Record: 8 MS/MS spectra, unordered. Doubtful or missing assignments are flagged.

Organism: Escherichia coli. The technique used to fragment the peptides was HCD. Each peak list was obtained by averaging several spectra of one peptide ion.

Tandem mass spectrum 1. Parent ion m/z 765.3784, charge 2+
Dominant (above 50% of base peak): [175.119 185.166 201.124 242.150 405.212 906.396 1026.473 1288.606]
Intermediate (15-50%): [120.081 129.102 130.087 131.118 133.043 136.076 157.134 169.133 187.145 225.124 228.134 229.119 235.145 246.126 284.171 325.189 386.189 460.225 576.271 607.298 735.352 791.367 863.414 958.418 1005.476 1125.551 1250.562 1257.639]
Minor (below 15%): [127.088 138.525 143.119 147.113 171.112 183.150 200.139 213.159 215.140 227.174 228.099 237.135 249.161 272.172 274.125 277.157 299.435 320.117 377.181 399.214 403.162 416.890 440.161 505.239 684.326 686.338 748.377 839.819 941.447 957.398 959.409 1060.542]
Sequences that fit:
* LQYVYQQFGNNR, probability 99%
Protein: Soluble lytic murein transglycosylase (slt, P0AGC3)
Residues: 561-572
Order not fixed by the main ion series: L1-Q2, G9-N11
Explained peaks: {"immonium F": 120.081, "immonium Y": 136.076, "y1": 175.119, "b2-NH3": 225.124, "b2": 242.150, "b3": 405.212, "y4": 460.225, "y5": 607.298, "y6": 735.352, "y7": 863.414, "y8": 1026.473, "y9": 1125.551, "y10": 1288.606}

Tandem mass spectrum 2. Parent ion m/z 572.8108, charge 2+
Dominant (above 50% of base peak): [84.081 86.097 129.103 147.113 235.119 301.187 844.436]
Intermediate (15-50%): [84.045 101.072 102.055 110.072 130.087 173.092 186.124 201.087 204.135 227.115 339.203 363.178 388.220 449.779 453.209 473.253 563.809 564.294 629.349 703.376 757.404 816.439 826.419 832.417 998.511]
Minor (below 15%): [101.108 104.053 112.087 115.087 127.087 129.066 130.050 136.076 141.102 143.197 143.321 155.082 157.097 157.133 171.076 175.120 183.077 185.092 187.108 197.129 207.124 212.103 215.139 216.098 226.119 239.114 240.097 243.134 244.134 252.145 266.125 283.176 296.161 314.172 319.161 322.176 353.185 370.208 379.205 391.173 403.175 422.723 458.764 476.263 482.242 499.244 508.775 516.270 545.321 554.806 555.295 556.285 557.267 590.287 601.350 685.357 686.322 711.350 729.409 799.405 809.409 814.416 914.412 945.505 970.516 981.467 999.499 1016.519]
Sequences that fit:
* MDRIIQSPGK, probability 99%
Protein: Glycerol dehydrogenase (gldA, P0A9S5)
Residues: 1-10
Order not fixed by the main ion series: M1-D2
Explained peaks: {"immonium Q-NH3": 84.045, "immonium K-NH3": 84.081, "immonium L/I": 86.097, "immonium Q": 101.072, "immonium K": 101.108, "immonium M": 104.053, "immonium R-NH3": 112.087, "y1-H2O": 129.103, "y1-NH3": 130.087, "y1": 147.113, "y2-H2O": 186.124, "y2-NH3": 187.108, "y2": 204.135, "y3-H2O": 283.176, "y3": 301.187, "y4-H2O": 370.208, "b6++": 379.205, "y4": 388.220, "b3": 403.175, "b7++": 422.723, "y8++": 449.779, "prec-H2O++": 563.809, "prec-NH3++": 564.294, "a5": 601.350, "b5": 629.349, "a6": 729.409, "b6": 757.404, "a7": 816.439, "b7-H2O": 826.419, "b7": 844.436, "a9": 970.516, "b9": 998.511, "b9 iso1": 999.499}

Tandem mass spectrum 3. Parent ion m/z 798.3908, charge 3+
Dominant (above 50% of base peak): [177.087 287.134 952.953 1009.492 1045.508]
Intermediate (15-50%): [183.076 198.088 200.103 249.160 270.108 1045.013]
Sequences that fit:
* LYNGDERIETRDEELALAQSA, probability 60%
Explained peaks: {"y2": 177.087, "AQ internal": 200.103, "a2": 249.160, "y3-H2O": 287.134, "b16++": 952.953, "b17++": 1009.492, "b18++": 1045.013, "b18++ iso1": 1045.508}

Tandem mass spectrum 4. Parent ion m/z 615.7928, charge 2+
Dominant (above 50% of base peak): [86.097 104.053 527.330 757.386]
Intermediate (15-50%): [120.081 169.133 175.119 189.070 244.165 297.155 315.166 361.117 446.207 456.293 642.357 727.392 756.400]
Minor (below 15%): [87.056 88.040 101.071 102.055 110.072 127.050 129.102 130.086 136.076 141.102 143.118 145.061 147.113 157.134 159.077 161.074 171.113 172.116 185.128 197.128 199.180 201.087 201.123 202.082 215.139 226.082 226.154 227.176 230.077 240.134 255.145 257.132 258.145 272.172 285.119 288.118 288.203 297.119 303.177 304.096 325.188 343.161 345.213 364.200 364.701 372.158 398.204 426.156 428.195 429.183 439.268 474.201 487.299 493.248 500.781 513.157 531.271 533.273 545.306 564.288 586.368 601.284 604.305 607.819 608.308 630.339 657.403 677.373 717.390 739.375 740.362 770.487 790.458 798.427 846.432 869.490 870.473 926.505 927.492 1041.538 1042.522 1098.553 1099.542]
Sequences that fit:
* MGDGIN(+0.98)DAPALR, probability 99%
Protein: Magnesium-transporting ATPase, P-type 1 (mgtA, P0ABB8)
Residues: 639-650
Order not fixed by the main ion series: P9-A10
Explained peaks: {"immonium L/I": 86.097, "immonium D": 88.040, "immonium M": 104.053, "GI-CO internal": 143.118, "AL-CO internal": 157.134, "a2": 161.074, "GI internal": 171.113, "y1": 175.119, "AL internal": 185.128, "b2": 189.070, "GDG internal": 230.077, "APA internal": 240.134, "y2": 288.203, "b3": 304.096, "GDGI internal": 343.161, "b4": 361.117, "y4-NH3": 439.268, "a5": 446.207, "y4": 456.293, "b5": 474.201, "y5": 527.330, "y6": 642.357, "y7-H2O": 739.375, "y7-NH3": 740.362, "y7": 757.386, "y8": 870.473, "y9": 927.492, "y10": 1042.522, "y11": 1099.542}

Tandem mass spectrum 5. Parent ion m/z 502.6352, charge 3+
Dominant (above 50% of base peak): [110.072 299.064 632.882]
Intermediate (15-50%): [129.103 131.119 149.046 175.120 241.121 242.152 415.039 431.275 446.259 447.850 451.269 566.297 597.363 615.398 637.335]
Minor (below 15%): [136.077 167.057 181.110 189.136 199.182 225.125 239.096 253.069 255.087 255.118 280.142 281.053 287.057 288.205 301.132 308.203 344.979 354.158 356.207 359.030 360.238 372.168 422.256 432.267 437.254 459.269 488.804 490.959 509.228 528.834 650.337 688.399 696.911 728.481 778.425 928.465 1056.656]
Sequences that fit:
* LQAHAEKLLAAGKR, probability 99%
Protein: Agmatinase (speB, P60651)
Residues: 105-118
Order not fixed by the main ion series: A5-K7, L9-A10, G12-K13
Explained peaks: {"immonium H": 110.072, "y1": 175.120, "b2-NH3": 225.125, "b2": 242.152, "AHA internal": 280.142, "y6++": 308.203, "y3": 360.238, "y12+++": 422.256, "y4": 431.275, "b8-H2O++": 437.254, "b8++": 446.259, "y10++": 528.834, "y11++": 597.363, "y6": 615.398, "y12++": 632.882, "y13-NH3++": 688.399, "y13++": 696.911, "y7": 728.481, "b7": 778.425, "y10": 1056.656}

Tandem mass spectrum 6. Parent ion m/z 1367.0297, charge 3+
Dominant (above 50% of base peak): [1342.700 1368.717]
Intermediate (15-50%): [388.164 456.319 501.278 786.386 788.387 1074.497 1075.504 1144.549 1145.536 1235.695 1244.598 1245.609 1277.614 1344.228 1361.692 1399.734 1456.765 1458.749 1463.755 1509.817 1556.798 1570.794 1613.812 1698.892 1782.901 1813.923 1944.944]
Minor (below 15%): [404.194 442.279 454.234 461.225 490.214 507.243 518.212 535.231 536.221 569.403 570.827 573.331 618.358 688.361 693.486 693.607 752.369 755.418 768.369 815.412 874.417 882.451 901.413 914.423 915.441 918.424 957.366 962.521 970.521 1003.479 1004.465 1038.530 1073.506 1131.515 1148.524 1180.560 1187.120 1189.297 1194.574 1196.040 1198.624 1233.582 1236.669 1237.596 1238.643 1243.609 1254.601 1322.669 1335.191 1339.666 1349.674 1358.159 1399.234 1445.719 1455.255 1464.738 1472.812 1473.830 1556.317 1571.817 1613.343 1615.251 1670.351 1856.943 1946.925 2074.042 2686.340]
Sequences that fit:
* MNAAFPELNWQIPQSTYLAWLDLRPLNIDDNALQK, probability 90%
Protein: Protein MalY (malY, P23256)
Residues: 306-340
Order not fixed by the main ion series: M1-A4, P6-L8, W10-Q11, P13-A19, W20-D22, L23-D29, N31-K35
Explained peaks: {"b4": 388.164, "NAAF internal": 404.194, "PELN internal": 454.234, "y9-NH3++": 507.243, "b5-NH3": 518.212, "b5": 535.231, "y5": 573.331, "y6": 688.361, "y13++": 755.418, "PELNWQ internal": 768.369, "b8": 874.417, "y16++": 962.521, "y23++": 1342.700, "y24++": 1399.234, "y24++ iso1": 1399.734, "y13": 1509.817, "y26++": 1556.317, "y26++ iso1": 1556.798, "y27++": 1613.343, "y30++": 1782.901, "b23-NH3": 2686.340}

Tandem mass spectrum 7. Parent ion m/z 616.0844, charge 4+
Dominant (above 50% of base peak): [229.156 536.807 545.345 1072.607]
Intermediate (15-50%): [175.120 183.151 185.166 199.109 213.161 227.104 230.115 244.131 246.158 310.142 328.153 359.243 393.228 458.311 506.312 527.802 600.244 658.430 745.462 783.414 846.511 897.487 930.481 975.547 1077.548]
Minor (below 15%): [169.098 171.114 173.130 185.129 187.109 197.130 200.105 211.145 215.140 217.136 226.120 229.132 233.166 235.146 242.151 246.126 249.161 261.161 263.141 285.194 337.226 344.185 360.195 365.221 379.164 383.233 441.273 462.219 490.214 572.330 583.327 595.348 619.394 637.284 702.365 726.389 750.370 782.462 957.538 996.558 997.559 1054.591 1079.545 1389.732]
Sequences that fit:
* LVLDPGMGFFLGAAPETSLSVLAR, probability 99%
Order not fixed by the main ion series: L1-V2, L3-D4, P5-G6, L11-A13
Explained peaks: {"AP internal": 169.098, "LG internal": 171.114, "y1": 175.120, "LA internal": 185.129, "a2": 185.166, "SV internal": 187.109, "PE-CO internal": 199.109, "GAA internal": 200.105, "b2": 213.161, "PE internal": 227.104, "y2-NH3": 229.132, "FL-CO internal": 233.166, "LGA internal": 242.151, "y2": 246.158, "FL internal": 261.161, "PET-H2O internal": 310.142, "PET internal": 328.153, "y3": 359.243, "b4": 441.273, "y4": 458.311, "PGMGF internal": 490.214, "y10-H2O++": 527.802, "y10++": 536.807, "y5": 545.345, "y11++": 572.330, "b6": 595.348, "PGMGFF internal": 637.284, "y6": 658.430, "b7": 726.389, "y7": 745.462, "b8": 783.414, "y8": 846.511, "b9": 930.481, "y9-H2O": 957.538, "y9": 975.547, "y10-H2O": 1054.591, "y10": 1072.607, "b10": 1077.548, "b14": 1389.732}

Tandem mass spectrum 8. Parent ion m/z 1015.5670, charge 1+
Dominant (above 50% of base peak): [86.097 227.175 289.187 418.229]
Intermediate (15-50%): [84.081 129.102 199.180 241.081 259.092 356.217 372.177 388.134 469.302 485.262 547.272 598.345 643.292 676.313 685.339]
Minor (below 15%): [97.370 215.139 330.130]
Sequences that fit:
* LLIEEEAAK, probability 99%
Protein: ATP-dependent protease ATPase subunit HslU (hslU, P0A6H5)
Residues: 224-232
Order not fixed by the main ion series: A7-K9
Explained peaks: {"immonium K-NH3": 84.081, "immonium L/I": 86.097, "y1-H2O": 129.102, "a2": 199.180, "b2": 227.175, "EE-H2O internal": 241.081, "EE internal": 259.092, "y3": 289.187, "EEA internal": 330.130, "LIE internal": 356.217, "IEE internal": 372.177, "EEE internal": 388.134, "y4": 418.229, "b4": 469.302, "LIEE internal": 485.262, "y5": 547.272, "b5": 598.345, "y6": 676.313}